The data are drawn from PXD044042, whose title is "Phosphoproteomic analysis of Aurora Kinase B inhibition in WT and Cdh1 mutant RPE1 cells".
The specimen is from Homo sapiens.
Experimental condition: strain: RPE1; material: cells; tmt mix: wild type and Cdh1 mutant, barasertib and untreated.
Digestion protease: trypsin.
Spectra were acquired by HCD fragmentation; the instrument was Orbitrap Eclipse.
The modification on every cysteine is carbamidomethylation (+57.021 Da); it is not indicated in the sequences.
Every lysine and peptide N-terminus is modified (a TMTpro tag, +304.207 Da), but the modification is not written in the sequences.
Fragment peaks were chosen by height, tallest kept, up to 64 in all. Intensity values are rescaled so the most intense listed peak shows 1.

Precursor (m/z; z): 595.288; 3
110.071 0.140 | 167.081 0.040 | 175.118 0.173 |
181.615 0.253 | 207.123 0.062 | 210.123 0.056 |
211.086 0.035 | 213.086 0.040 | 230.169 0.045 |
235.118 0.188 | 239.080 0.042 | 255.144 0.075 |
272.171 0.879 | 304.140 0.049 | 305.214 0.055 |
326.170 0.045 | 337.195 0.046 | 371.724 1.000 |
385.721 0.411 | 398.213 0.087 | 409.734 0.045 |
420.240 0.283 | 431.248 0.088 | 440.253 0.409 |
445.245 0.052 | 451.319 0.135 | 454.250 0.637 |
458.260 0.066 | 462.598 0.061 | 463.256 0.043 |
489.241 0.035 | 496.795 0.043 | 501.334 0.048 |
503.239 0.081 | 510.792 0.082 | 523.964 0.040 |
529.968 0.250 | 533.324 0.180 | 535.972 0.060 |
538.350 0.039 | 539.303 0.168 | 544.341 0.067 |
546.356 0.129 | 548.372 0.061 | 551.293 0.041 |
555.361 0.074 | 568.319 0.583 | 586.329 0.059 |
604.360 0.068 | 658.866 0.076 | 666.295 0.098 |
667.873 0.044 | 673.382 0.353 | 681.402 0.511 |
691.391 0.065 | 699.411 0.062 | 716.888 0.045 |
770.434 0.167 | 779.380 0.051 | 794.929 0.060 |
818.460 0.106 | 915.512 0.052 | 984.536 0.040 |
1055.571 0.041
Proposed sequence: DLAS[+79.9663]PHLGLGS[+79.9663]PR (0.99)
Theoretical neutral mass: 1782.8392 Da; Bonds covered: 7 of 12; Protein: Pleckstrin homology domain-containing family A member 4 (PLEKHA4, Q9H4M7); Protein positions: 549-561
Matched peaks:
  175.12 y(1)
  272.17 y(2)
  666.30 y(6)
  779.38 y(7)
  420.24 b(1)
  533.32 b(2)
  604.36 b(3)
  503.24 b(6)++
  255.14 y(2)-NH3
  211.09 y(3)-H2O++
  398.21 y(4)-H3PO4
  568.32 y(6)-H3PO4
  681.40 y(7)-H3PO4
  818.46 y(8)-H3PO4
  409.73 y(8)-H3PO4++
  915.51 y(9)-H3PO4
  458.26 y(9)-H3PO4++
  673.38 b(4)-H3PO4
  770.43 b(5)-H3PO4
  454.25 b(6)-H3PO4++
  510.79 b(7)-H3PO4++
  539.30 b(8)-H3PO4++
  207.12 internal PH-CO
  235.12 internal PH
  110.07 imm H
  305.21 cleaved tag